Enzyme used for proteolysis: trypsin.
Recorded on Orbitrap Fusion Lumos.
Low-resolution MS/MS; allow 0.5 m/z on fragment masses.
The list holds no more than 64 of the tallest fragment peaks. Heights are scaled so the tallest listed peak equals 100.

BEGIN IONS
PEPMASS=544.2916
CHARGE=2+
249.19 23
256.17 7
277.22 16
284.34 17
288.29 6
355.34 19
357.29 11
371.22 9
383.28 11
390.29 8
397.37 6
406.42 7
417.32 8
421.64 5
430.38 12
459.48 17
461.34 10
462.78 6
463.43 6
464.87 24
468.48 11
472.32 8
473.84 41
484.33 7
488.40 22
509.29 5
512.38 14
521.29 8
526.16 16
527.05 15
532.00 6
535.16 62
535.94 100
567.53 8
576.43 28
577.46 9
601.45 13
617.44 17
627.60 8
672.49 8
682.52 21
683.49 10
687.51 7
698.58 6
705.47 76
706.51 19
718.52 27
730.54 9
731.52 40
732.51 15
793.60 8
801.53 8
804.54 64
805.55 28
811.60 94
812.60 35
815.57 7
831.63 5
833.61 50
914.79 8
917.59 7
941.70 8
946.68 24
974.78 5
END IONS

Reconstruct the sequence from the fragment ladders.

Precursor at m/z 544.2916 and 2+, hence neutral mass 1086.569 Da.

y series (read from the C-terminus; start 19.018, water plus a proton):
y? 390.29: +371.27 = unidentified residues
y? 461.34: +71.05 = A
y? 576.43: +115.09 = D
y? 705.47: +129.04 = E
y? 804.54: +99.07 = V
y? 917.59: +113.05 = L/I
y? 974.78: +57.19 = G
Spacing between the final y ion and MH+: 112.80 = L/I

b ions, from the N-terminus, starting at a proton (1.007):
b? 284.34: +283.33 = a mass that would fit P + W
b? 383.28: +98.94 = V
b? 512.38: +129.10 = E
b? 627.60: +115.22 = D
b? 698.58: +70.98 = A
From the last b ion to the whole peptide (MH+, less water): 370.99 = unidentified residues

Together the steps give LGLVEDA(371.27 Da), with each open stretch written as its mass. L stands for leucine or isoleucine, which have the same mass.

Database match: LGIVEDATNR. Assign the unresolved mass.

TNR accounts for the 371.27 gap (calc. 371.192).
Total: 1086.567 Da calculated, 1086.569 Da from the precursor.

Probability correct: 99%
Peak identities: 390.29 is y3, 461.34 is y4, 576.43 is y5, 705.47 is y6, 804.54 is y7, 917.59 is y8, 459.48 is y8^2+, 974.78 is y9, 284.34 is b3, 383.28 is b4, 512.38 is b5, 627.60 is b6, 698.58 is b7, 687.51 is y6-H2O, 355.34 is a4, 535.16 is prec-H2O^2+, 577.46 is y5 iso1, 706.51 is y6 iso1, 805.55 is y7 iso1